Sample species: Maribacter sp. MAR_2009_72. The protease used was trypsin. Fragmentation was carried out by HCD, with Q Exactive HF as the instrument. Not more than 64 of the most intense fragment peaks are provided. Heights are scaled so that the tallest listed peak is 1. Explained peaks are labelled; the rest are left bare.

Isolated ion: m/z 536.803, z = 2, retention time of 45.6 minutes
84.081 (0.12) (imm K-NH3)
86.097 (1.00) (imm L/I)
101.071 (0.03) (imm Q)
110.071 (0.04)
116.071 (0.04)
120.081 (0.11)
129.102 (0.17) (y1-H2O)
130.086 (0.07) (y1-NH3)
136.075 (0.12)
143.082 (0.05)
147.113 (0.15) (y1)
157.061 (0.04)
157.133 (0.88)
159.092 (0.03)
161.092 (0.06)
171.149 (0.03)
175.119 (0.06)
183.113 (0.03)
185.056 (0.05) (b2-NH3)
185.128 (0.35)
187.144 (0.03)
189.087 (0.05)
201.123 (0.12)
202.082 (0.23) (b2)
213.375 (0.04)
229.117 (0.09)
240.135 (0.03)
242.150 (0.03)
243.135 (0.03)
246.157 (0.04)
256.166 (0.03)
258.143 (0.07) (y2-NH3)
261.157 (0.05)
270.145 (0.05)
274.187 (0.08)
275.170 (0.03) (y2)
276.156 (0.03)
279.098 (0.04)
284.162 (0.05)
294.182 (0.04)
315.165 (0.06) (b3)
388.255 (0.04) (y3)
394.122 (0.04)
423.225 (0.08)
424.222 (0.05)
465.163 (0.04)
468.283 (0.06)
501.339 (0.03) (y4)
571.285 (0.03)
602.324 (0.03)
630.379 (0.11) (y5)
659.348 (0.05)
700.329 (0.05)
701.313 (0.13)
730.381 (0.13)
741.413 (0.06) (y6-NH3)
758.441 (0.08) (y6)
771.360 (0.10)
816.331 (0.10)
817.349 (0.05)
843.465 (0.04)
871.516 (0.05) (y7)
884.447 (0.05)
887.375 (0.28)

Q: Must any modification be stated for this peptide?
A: No, nothing to report.

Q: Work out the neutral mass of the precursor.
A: The value is 1071.591 Da, the product of (m/z − 1.00728) and 2.

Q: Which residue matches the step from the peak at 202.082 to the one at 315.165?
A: A difference of 113.083 is observed; it matches leucine or isoleucine (L/I), residue mass 113.084.

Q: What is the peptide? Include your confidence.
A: SNLQELLQK, 99%

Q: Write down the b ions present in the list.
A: b2 and b3.